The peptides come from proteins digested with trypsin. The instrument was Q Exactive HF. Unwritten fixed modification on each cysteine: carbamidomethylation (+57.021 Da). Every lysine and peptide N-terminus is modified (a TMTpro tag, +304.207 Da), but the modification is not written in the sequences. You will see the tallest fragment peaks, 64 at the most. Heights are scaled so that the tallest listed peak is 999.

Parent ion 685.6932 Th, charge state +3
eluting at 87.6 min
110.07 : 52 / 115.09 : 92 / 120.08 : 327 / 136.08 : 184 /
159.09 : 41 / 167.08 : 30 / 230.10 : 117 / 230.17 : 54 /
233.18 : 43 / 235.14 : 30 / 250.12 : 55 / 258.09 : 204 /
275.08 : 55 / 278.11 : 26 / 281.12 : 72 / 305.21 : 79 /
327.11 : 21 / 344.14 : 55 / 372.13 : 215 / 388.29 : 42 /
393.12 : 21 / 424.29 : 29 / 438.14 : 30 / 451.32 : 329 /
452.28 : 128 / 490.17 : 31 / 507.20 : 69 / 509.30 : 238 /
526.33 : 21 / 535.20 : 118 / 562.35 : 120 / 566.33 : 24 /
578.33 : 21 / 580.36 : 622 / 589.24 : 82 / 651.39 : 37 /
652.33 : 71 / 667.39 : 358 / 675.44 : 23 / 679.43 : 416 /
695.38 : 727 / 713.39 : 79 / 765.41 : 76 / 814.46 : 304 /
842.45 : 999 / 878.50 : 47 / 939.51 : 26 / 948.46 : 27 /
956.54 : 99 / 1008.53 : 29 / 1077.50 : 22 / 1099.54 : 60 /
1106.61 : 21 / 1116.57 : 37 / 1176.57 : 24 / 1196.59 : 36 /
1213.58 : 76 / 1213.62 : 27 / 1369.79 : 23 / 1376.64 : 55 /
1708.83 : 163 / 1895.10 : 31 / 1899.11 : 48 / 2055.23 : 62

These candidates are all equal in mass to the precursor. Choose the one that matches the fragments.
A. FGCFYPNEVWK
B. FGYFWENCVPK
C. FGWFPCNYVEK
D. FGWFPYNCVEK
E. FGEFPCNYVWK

C - FGWFPCNYVEK.

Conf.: 99%
Explained peaks: immonium F = 120.08, immonium Y = 136.08, immonium W = 159.09, int. PC-CO = 230.10, int. NY-CO = 250.12, int. PC = 258.09, int. CN = 275.08, int. NY = 278.11, whole tag = 305.21, int. PCN = 372.13, a1+ = 424.29, int. CNY = 438.14, y1+ = 451.32, b1+ = 452.28, b2+ = 509.30, int. PCNY = 535.20, y2-H2O+ = 562.35, y2+ = 580.36, a3+ = 667.39, y3+ = 679.43, b3+ = 695.38, a4+ = 814.46, b4+ = 842.45, b5+ = 939.51, y5+ = 956.54, b6+ = 1099.54, y6+ = 1116.57, y7-NH3+ = 1196.59, b7+ = 1213.58, y7+ = 1213.62, b8+ = 1376.64